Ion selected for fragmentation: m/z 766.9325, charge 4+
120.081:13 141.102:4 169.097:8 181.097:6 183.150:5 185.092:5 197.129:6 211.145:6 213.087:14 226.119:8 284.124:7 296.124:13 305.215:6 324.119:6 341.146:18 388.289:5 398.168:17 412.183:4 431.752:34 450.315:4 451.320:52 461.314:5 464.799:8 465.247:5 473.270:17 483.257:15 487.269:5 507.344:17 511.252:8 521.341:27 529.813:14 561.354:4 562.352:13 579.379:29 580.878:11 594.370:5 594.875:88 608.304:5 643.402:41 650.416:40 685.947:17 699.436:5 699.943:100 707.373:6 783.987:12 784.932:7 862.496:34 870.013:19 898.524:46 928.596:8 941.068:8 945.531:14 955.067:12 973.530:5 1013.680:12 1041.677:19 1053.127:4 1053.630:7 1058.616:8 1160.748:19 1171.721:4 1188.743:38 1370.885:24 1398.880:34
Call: (+304.21)-RPISLGIFPLPAGDGLLT(+79.97)PDAQK(+304.21)
Probability: 99%
Chemical formula: C125[13C]14H229N30[15N]4O40P; Calculated mass: 3063.7019 Da; Bonds covered: 14 of 22; Protein: C-Jun-amino-terminal kinase-interacting protein 4 (SPAG9, O60271); Residues: 200-222; Order taken from the database: P2-G6, P11-A12, G13-D14, L17-T18, P19-D20
Peaks accounted for:
120.081  Imm-F
141.102  internal PA-CO
169.097  internal PA
183.150  internal PI-CO
185.092  internal PD-CO
211.145  internal PI
213.087  internal PD
226.119  internal PAG
284.124  internal PDA
305.215  intact tag
341.146  internal PAGD
398.168  internal PAGDG
412.183  internal PDAQ
431.752  y5²⁺
451.320  y1
461.314  b1
464.799  b6²⁺
473.270  y6-H3PO4²⁺
511.252  internal PAGDGL
521.341  b7²⁺
529.813  y7-H3PO4²⁺
562.352  y2-NH3
579.379  y2
594.875  b8²⁺
643.402  b9²⁺
650.416  y3
699.943  b10²⁺
783.987  b12²⁺
784.932  y13-H3PO4²⁺
862.496  y5
870.013  b14²⁺
898.524  b15²⁺
928.596  b6
945.531  y6-H3PO4
955.067  b16²⁺
1013.680  a7
1041.677  b7
1053.127  b18-H3PO4²⁺
1053.630  b18-H3PO4²⁺ isotope
1058.616  y7-H3PO4
1160.748  a8
1171.721  b8-NH3
1188.743  b8
1370.885  a10
1398.880  b10

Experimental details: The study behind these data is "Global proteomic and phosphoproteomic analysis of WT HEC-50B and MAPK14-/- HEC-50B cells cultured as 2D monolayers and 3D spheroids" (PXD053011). Organism of origin: Homo sapiens. The sample: strain: HEC-50B; material: cells; time: 12 days culture; extract: phosphopeptides (Fe-NTA enrichment); mixed conditions: wild type and MAPK14 knockout, 2D monolayer and 3D spheroid; fraction: 3. Proteins were digested with trypsin. The instrument in this experiment was Orbitrap Exploris 480; ions were fragmented by HCD.